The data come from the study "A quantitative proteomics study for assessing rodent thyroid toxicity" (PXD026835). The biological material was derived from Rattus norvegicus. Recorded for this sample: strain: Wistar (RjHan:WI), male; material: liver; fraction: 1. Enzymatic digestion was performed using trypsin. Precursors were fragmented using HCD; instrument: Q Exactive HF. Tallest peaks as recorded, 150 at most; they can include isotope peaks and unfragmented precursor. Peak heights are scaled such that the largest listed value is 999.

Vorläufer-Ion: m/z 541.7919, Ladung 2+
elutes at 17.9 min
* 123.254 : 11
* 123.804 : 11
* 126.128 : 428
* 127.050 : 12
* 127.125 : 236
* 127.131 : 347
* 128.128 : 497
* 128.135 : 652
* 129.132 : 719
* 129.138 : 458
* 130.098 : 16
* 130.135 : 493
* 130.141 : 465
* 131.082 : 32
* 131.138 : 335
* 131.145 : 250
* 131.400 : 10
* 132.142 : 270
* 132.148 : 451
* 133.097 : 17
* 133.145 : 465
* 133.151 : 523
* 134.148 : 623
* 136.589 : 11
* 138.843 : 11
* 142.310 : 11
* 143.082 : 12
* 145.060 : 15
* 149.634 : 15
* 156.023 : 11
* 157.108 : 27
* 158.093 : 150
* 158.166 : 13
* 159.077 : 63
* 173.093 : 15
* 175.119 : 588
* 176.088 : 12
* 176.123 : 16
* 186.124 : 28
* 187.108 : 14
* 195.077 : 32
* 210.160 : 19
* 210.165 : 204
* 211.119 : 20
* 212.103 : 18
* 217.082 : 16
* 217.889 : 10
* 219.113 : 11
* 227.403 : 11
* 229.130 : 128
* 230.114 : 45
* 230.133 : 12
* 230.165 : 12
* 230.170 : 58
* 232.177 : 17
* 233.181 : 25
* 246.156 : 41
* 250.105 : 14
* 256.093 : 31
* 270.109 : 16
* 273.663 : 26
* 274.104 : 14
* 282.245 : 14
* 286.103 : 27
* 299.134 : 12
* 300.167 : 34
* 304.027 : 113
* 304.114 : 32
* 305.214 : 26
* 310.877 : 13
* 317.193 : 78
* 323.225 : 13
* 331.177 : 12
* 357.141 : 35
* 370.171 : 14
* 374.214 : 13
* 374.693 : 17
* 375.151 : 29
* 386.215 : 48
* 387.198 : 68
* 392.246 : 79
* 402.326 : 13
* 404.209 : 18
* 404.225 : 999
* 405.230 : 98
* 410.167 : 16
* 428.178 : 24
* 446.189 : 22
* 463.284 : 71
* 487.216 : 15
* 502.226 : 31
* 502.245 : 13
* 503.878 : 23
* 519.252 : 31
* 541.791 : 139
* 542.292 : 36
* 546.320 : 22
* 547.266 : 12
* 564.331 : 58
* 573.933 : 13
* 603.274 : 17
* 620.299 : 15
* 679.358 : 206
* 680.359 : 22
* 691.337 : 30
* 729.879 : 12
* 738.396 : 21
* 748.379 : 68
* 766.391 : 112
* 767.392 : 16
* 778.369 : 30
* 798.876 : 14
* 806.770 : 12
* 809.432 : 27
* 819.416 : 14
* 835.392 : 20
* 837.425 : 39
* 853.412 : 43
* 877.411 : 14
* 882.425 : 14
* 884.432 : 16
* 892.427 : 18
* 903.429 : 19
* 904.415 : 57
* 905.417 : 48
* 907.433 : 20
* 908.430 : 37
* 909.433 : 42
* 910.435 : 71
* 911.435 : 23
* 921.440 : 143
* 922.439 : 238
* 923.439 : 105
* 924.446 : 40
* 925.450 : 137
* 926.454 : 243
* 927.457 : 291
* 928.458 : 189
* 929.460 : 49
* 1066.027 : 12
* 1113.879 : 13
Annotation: tag reporter 126.128 | tag reporter 127.125 | tag reporter 127.131 | tag reporter 128.128 | tag reporter 128.135 | tag reporter 129.132 | tag reporter 129.138 | tag reporter 130.135 | tag reporter 130.141 | SA-CO internal 131.082 | tag reporter 131.138 | tag reporter 131.145 | tag reporter 132.142 | tag reporter 132.148 | tag reporter 133.145 | tag reporter 133.151 | tag reporter 134.148 | AA internal 143.082 | y1-H2O 157.108 | y1-NH3 158.093 | SA internal 159.077 | AT internal 173.093 | y1 175.119 | y1 M+1 176.123 | SAA-H2O internal 212.103 | TD internal 217.082 | y2-NH3 229.130 | SAA internal 230.114 | y2-NH3 M+1 230.133 | y2 246.156 | DSA-H2O internal 256.093 | DSA internal 274.104 | TDS-H2O internal 286.103 | y3-NH3 300.167 | TDS internal 304.114 | tag ion 305.214 | y3 317.193 | ATDS internal 375.151 | y4-H2O 386.215 | y4-NH3 387.198 | b1 392.246 | y4 404.225 | y4 M+1 405.230 | b2 463.284 | y5-NH3 502.226 | y5 519.252 | precursor 2+ 541.791 | precursor 2+ M+1 542.292 | b3-H2O 546.320 | b3 564.331 | y6-NH3 603.274 | y6 620.299 | b4 679.358 | b4 M+1 680.359 | y7 691.337 | a5 738.396 | b5-H2O 748.379 | b5 766.391 | b5 M+1 767.392 | a6 809.432 | b6-H2O 819.416 | b6 837.425
Plausible peptides:
- (tmtpro)-SATDSAAR | 0.99
Modified residues: a TMTpro tag on the N-terminus
Monoisotopic mass: 1081.5688 Da
Intensity explained: 78%
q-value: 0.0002
Protein match: NADH dehydrogenase [ubiquinone] iron-sulfur protein 8, mitochondrial (Ndufs8, A0A8I6AL00)
Protein positions: 79-86
Protein's organism: Rattus norvegicus